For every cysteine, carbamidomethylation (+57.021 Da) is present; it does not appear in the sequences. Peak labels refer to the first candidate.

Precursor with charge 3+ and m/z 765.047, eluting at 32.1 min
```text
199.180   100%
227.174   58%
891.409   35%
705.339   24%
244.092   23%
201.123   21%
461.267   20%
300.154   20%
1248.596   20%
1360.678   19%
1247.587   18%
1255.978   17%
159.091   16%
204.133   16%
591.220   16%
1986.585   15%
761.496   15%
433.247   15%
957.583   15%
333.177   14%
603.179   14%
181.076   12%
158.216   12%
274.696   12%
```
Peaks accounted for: W immonium = 159.091, a2+ = 199.180, y2+ = 204.133, b2+ = 227.174, internal NE = 244.092, internal LAD = 300.154, y3+ = 333.177, y4+ = 461.267, y6+ = 705.339, y7+ = 891.409, y10+ = 1247.587, y10+ isotope = 1248.596, y11+ = 1360.678
Sequence: ILADLEDYLNELWEDKEGK
Probability correct: 0.90
Modifications: none | Chemical formula: C103H157N23O36 | Intensity explained: 70% | Bond coverage: 8 of 18 | Precursor neutral mass: 2292.119 Da

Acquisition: Source species: Homo sapiens. Sample conditions: run type: fraction series; strain: 143B osteosarcoma-derived cybrid; genotype: lacking mitochondrial MT-CO1 (Cox1); extract: blue-native gel slice, in-gel tryptic digest; fraction: 36. The sample was digested using trypsin. Mass spectrometer Q Exactive, fragmentation HCD.